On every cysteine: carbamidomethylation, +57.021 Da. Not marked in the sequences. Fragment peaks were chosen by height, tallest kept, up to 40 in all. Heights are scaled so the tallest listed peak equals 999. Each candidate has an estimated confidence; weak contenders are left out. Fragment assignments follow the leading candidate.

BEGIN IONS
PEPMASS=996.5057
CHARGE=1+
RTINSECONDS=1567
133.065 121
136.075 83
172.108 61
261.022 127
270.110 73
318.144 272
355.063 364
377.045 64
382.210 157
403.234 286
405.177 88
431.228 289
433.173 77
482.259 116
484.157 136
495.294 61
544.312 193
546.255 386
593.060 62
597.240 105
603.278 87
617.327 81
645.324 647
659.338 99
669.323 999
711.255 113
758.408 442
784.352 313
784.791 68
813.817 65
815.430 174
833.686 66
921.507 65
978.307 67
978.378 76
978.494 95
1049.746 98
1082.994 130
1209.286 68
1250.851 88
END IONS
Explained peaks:
136.075: imm(Y)
270.110: internal DPG
318.144: internal PGY
431.228: internal PGYL
433.173: internal DPGY
482.259: b5
617.327: a6
645.324: b6
669.323: y6
758.408: b7
784.352: y7
815.430: b8
978.494: parent-H2O
Putative peptide: IVDPGYLGY [confident]
Modified residues: none
Chemical formula: C48H69N9O14
Error: +2.0 ppm
Intensity explained: 53%
Protein match: Interleukin-13 receptor subunit alpha-2 (IL13RA2, Q14627)
Taxon: Homo sapiens

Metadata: The sample originates from Homo sapiens. Conditions of this sample: strain: A375; material: melanoma cells; genotype: wild type; extract: MHC class I immunopeptides (mild acid elution); method: Orbitrap Astral, data dependent acquisition. No protease was added before measurement. Acquired with HCD fragmentation.